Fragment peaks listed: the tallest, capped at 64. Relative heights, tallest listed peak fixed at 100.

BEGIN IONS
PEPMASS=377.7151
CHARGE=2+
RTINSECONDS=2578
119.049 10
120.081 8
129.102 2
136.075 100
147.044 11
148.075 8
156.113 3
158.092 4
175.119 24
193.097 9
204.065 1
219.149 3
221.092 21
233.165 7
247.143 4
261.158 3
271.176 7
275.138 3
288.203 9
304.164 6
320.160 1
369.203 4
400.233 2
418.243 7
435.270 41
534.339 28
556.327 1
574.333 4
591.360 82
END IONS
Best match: YGVFLR
ID confidence: 0.99
Could also be: none
Calculated mass: 753.4174 Da
Mass error: -2.3 ppm
Precursor neutral mass: 753.416 Da
Assignments: 175.119 [y1+ +R], 288.203 [y2+ +L], 435.270 [y3+ +F], 534.339 [y4+ +V], 591.360 [y5+ +G], 221.092 [b2+ +YG], 320.160 [b3+ +V], 158.092 [y1-NH3+], 271.176 [y2-NH3+], 418.243 [y3-NH3+], 574.333 [y5-NH3+], 193.097 [a2+], 369.203 [precursor-NH3++], 219.149 [int(VF-CO)], 233.165 [int(FL-CO)], 247.143 [int(VF)], 261.158 [int(FL)], 304.164 [int(GVF)], 120.081 [Imm-F], 136.075 [Imm-Y]

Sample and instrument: Source organism: Homo sapiens. Peptides were generated by digestion with trypsin. The experiment used HCD for fragmentation.